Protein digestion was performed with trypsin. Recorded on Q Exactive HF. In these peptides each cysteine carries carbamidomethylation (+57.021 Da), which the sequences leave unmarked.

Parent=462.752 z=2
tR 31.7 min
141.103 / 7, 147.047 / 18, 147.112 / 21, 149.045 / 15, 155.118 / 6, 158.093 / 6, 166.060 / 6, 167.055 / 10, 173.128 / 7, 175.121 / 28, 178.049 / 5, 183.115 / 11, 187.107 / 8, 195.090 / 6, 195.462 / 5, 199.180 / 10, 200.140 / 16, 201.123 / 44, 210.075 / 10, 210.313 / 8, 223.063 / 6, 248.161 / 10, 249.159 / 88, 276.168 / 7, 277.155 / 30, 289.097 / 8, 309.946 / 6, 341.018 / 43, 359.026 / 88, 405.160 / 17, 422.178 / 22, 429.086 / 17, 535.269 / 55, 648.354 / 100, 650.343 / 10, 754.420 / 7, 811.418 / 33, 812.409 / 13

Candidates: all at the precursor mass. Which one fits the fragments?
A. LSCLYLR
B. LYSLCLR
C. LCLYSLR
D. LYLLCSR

Candidate D: LYLLCSR.

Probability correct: 99%
Ion assignments: 158.093: y1-NH3, 175.121: y1, 249.159: a2, 277.155: b2, 405.160: y3-NH3, 422.178: y3, 535.269: y4, 648.354: y5, 811.418: y6